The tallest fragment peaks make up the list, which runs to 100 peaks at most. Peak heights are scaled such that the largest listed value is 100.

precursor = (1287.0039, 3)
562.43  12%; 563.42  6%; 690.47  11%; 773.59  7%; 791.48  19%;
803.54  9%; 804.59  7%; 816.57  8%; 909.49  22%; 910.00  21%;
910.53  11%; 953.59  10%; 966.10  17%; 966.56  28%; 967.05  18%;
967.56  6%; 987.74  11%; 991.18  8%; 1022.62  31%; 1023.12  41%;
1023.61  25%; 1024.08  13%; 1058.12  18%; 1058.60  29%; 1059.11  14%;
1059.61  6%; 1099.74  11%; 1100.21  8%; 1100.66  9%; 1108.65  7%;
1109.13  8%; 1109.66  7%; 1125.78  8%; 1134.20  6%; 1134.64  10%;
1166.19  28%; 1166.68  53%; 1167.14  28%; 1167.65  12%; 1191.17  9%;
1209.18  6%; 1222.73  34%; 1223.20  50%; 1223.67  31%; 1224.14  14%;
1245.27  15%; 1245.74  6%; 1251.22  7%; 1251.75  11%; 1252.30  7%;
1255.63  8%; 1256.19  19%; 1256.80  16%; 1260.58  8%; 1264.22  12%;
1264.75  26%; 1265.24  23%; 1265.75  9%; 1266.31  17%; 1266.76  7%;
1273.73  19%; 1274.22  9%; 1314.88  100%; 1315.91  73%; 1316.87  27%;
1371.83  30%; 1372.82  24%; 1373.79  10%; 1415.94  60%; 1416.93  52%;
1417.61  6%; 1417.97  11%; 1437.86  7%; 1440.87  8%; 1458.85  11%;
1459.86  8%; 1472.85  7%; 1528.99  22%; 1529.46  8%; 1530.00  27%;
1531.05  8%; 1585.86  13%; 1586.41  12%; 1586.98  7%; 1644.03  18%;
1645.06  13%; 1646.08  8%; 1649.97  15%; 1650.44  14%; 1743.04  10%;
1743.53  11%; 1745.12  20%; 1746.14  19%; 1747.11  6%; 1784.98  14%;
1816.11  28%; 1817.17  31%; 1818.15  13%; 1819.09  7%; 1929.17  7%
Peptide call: (tmt)-IC(cam)TLVHTAMDSPM(ox)DLIATN(deam)ITPTEALLQWK(tmt) (75%); alternatively (tmt)-IC(cam)TLVHTAM(ox)DSPMDLIATN(deam)ITPTEALLQWK(tmt) (15%)
The peaks do not settle the modification site.
Species: Mus musculus | Neutral mass: 3857.990 Da
Ion assignments for the first candidate:
562.43 → y2
690.47 → y3
803.54 → y4
987.74 → y6
1314.88 → y9
1415.94 → y10
1528.99 → y11
1644.03 → y12
1745.12 → y13
1816.11 → y14
1929.17 → y15
816.57 → b5
953.59 → b6
1125.78 → b8
1256.80 → b9
1371.83 → b10
1458.85 → b11
909.49 → b14++
966.10 → b15++
1022.62 → b16++
1058.12 → b17++
1108.65 → b18++
1166.19 → b19++
1222.73 → b20++
1440.87 → b11-H2O
1264.22 → b21-H2O++
1099.74 → y7-NH3 or b18-H2O++
1315.91 → y9 iso1
1372.82 → b10 iso1
1416.93 → y10 iso1
1459.86 → b11 iso1
1645.06 → y12 iso1
1746.14 → y13 iso1
1817.17 → y14 iso1

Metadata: Taxonomy: Mus musculus. Sample conditions: material: cerebral cortex; time: adult; extract: N-glycopeptides (HILIC and multi-lectin enrichment, PNGase F deglycosylated); fraction: 14. Proteolysis: trypsin. How were the spectra acquired? On Orbitrap Fusion Lumos, using CID. MS2 resolution: low (0.5 m/z tolerance).